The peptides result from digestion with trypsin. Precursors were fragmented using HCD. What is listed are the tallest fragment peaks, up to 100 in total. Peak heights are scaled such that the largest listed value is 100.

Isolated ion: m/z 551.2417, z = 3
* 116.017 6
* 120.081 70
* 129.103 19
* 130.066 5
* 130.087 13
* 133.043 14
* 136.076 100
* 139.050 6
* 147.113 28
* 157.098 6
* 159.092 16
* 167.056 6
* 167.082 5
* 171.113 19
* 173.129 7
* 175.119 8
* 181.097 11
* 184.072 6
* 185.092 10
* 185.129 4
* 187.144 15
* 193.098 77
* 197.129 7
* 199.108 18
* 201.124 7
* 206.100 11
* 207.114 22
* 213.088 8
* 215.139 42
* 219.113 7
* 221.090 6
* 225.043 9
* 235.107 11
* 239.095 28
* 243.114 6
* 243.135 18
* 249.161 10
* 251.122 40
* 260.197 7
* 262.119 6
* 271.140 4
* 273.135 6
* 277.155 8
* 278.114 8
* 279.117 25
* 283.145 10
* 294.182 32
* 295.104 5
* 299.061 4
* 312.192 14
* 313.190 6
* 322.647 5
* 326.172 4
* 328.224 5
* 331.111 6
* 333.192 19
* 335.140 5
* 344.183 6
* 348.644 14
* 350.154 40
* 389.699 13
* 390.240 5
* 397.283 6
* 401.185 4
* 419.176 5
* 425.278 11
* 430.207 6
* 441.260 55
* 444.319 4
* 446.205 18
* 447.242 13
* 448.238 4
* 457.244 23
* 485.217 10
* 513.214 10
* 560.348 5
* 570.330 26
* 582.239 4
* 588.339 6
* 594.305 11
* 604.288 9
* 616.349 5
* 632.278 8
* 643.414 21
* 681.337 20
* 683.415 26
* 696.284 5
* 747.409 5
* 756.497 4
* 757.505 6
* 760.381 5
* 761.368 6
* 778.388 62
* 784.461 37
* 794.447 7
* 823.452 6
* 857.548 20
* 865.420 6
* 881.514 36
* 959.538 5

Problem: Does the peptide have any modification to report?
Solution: Yes. Present: carbamidomethylation on C6.

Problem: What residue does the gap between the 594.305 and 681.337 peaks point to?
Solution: The gap comes to 87.032. The residue that fits is serine (S), residue mass 87.032.

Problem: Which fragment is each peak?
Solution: 120.081 is Imm-F | 129.103 is y1-H2O | 130.087 is y1-NH3 | 133.043 is Imm-C(cam) | 136.076 is Imm-Y | 147.113 is y1 | 159.092 is Imm-W | 251.122 is a2 | 279.117 is b2 | 333.192 is y2 | 350.154 is b3 | 389.699 is y6^2 | 430.207 is y3-NH3 | 446.205 is PSFN internal | 513.214 is b4 | 594.305 is y4 | 681.337 is y5 | 760.381 is y6-H2O | 761.368 is y6-NH3 | 778.388 is y6 | 865.420 is y7

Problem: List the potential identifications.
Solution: MFAYNC[Carbamidomethyl]SPSFNWK, probability 99%
Likely interfering peptide: GYPTILYFK (2+), giving 294.182 is y2 | 457.244 is y3 | 570.330 is y4 | 683.415 is y5 | 784.461 is y6 | 881.514 is y7